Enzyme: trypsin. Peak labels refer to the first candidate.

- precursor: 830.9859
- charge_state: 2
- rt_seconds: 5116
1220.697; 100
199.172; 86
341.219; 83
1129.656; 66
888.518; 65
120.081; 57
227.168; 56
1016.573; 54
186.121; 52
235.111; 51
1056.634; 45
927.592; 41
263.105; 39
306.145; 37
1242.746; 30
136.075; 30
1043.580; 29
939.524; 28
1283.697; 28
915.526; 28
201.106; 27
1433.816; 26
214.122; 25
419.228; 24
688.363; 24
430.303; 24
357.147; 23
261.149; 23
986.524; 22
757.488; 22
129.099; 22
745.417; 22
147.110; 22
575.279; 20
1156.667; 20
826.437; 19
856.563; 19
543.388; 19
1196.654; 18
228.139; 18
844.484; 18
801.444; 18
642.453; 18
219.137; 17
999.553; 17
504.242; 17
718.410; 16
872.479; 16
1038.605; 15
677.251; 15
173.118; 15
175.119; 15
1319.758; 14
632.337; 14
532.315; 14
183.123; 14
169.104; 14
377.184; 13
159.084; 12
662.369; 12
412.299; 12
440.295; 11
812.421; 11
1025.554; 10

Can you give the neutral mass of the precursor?
Multiplying (m/z − 1.00728) by 2 gives a neutral mass of 1659.957 Da.

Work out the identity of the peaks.
120.08: immonium F
175.12: y1
306.15: b3
419.23: b4
532.32: b5
718.41: y6
888.52: y8
999.55: y9-NH3
1016.57: y9
1129.66: y10
1242.75: y11

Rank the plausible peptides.
SAFLLLQGIETLSLR
ID confidence: 99%
Next best: none

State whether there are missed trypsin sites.
Zero.

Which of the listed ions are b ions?
b3, b4 and b5.

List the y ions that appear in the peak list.
y1, y6, y8, y9, y10 and y11.